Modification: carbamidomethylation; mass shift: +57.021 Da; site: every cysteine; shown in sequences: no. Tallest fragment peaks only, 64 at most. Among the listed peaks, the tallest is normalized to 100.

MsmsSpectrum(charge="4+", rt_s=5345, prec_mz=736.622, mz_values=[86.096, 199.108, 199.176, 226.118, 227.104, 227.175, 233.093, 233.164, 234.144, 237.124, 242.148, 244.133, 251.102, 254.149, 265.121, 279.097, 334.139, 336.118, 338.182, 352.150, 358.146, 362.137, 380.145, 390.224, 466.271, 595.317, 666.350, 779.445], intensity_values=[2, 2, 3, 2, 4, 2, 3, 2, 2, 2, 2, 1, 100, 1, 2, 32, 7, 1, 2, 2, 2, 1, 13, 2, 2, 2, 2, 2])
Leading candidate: DYTPEMHAAFDKFLSAVAAVLAEKYR (good, 90%)
Bonds covered: 7 of 25 | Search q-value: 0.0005 | Observed mass: 2942.459 Da | Stretches of unproven order: D1-Y2, P4-V20, Y25-R26
Matched peaks:
ion	m/z
imm(L/I)	86.096
y4³⁺	199.108
int(PE)	227.104
int(AVA)	242.148
a2	251.102
b2	279.097
int(AFD)	334.139
y2	338.182
a3	352.150
b3-H2O	362.137
b3	380.145
y6²⁺	390.224
y3	466.271
y4	595.317
y5	666.350
y6	779.445

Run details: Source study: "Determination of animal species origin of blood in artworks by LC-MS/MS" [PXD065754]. The sample: extract: tryptic peptide digest. The protein sample was treated with trypsin for digestion. Analysis was carried out on timsTOF HT.